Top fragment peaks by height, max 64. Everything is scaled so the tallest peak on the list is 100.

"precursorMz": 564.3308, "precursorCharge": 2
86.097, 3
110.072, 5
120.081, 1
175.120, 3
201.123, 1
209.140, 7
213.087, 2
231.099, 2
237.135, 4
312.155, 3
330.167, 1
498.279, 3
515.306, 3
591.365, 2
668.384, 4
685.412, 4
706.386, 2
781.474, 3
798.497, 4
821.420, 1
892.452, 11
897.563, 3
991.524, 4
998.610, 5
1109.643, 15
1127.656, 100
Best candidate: ETVLGIPRSR, 0.99
Molecular formula: C48H86N16O15
Calculated mass: 1126.6459 Da
Precursor mass error: +1.1 ppm
Matched intensity: 73%
Backbone bonds with an ion: 6 of 9
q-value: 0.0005
Protein match: TRPM8 channel-associated factor 1 (TCAF1, Q9Y4C2)
Protein positions: 788-797
Neutral mass: 1126.647 Da
Peak assignments: 1127.656 (p), 998.610 (y9), 798.497 (y7), 668.384 (y6-NH3), 685.412 (y6), 897.563 (y8), 175.120 (y1), 515.306 (y4), 86.097 (L/I immonium), 312.155 (b3-H2O), 498.279 (y4-NH3), 781.474 (y7-NH3), 213.087 (b2-H2O), 231.099 (b2), 330.167 (b3)
Apparently also in the isolation window: HVADDFVAVR (2+, m/z 564.79): 237.135 (b2), 591.365 (y5), 706.386 (y6), 821.420 (y7), 892.452 (y8), 991.524 (y9)

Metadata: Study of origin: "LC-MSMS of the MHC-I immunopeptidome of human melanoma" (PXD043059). Sample from Homo sapiens. Sample details: extract: MHC class I immunoprecipitated peptides. The samples were not digested with a protease. Spectra from orbitrap.